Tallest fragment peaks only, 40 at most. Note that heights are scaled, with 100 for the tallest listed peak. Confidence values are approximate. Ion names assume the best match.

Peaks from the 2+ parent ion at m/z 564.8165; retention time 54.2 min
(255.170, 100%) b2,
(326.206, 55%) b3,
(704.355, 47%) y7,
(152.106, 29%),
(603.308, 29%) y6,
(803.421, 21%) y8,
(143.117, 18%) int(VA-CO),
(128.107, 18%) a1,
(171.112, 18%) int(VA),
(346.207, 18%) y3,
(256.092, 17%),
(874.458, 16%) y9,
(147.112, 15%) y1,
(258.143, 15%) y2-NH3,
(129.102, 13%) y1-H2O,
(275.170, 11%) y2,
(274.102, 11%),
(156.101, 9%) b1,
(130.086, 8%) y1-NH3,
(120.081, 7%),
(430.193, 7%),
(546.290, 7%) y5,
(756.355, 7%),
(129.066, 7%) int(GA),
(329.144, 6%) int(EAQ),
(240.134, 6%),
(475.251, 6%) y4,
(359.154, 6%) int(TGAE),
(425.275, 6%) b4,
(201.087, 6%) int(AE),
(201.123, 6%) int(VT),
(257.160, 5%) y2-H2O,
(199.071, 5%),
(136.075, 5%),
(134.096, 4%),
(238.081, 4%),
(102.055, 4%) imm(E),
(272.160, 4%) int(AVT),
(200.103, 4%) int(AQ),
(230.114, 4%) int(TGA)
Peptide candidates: {"[Acetyl]-IVAVTGAEAQK": "confident, 99%"}
Mods: acetylation on the N-terminus
Monoisotopic mass: 1127.6186 Da
Share of listed intensity explained: 82%
Source protein: Alanine--tRNA ligase, cytoplasmic (AARS1, P49588)
Location: 752-762
Organism: Homo sapiens
Order not shown by the fragments: none

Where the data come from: Source organism: Homo sapiens. Sample conditions: run type: fraction series; material: post-mortem brain tissue; clinical group: dementia; fraction: ERLIC fraction 08. Protease used: trypsin. The experiment used HCD for fragmentation.